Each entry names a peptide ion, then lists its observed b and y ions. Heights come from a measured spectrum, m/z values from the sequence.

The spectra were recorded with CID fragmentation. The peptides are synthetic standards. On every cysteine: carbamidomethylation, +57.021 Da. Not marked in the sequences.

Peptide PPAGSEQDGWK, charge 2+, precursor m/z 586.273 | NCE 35
195.113 1 b2
266.150 1 b3
317.153 1 y5^2+
323.171 1 b4
333.192 3 y2
390.214 46 y3
410.203 2 b5
425.190 1 y7^2+
453.701 1 y8^2+
489.220 1 y9^2+
505.241 3 y4
537.746 100 y10^2+
539.246 8 b6
633.299 5 y5
667.305 4 b7
762.342 3 y6
782.332 69 b8
839.353 7 b9
849.374 4 y7
906.395 14 y8
977.432 18 y9
1025.432 12 b10
1074.485 17 y10

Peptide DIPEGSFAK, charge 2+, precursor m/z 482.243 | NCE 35
147.113 1 y1
218.150 1 y2
229.118 11 b2
326.171 1 b3
365.218 1 y3
368.187 100 y7^2+
452.250 1 y4
455.214 1 b4
509.272 1 y5
512.235 1 b5
599.267 1 b6
638.314 1 y6
735.367 38 y7
817.373 1 b8

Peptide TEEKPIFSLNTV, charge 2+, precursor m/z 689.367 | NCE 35
219.134 3 y2
231.098 5 b2
333.177 5 y3
349.690 1 b6^2+
360.140 7 b3
423.224 1 b7^2+
446.261 3 y4
466.740 1 b8^2+
488.235 6 b4
523.282 2 b9^2+
533.293 7 y5
574.322 4 y10^2+
580.303 8 b10^2+
585.288 1 b5
630.827 100 b11^2+
638.843 1 y11^2+
680.361 39 y6
698.372 12 b6
793.445 1 y7
845.440 28 b7
890.498 13 y8
932.472 14 b8
1018.593 5 y9
1045.556 26 b9
1147.636 9 y10
1159.599 16 b10
1260.647 1 b11
1276.678 1 y11